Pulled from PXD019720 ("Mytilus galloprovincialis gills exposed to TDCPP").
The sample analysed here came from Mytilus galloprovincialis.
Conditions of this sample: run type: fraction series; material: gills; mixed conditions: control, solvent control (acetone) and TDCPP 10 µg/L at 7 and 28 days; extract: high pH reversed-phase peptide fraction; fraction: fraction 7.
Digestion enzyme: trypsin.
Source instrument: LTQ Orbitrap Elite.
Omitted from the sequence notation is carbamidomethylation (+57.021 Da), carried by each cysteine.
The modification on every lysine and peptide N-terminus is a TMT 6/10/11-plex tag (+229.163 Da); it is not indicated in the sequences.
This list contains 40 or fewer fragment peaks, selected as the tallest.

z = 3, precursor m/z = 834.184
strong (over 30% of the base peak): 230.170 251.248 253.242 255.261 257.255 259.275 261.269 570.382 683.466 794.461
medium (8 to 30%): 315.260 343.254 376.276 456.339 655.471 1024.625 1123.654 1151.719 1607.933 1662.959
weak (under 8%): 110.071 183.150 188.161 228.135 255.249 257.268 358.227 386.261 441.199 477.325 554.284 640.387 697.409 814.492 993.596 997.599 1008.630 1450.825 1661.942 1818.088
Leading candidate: ILNIPIN[+0.9840]DIIKPGYTK - very strong
Elemental formula: C109[13C]12H201N22[15N]3O30; Bonds covered: 13 of 15; From protein: DnaJ homolog subfamily B member 13 (MGAL_10B056970, A0A8B6DBX9); Residues: 257-272; Protein's organism: Mytilus galloprovincialis; Precursor neutral mass: 2499.530 Da
Ion assignments:
794.461 y5
570.382 b3
230.170 cleaved tag
683.466 b4
343.254 b1
315.260 a1
456.339 b2
655.471 a4
1151.719 y6
1123.654 b8
1607.933 y10
376.276 y1
697.409 y4
477.325 y2
441.199 internal-PIN[+0.9840]D
1818.088 y12
640.387 y3
554.284 internal-PIN[+0.9840]DI
1008.630 b7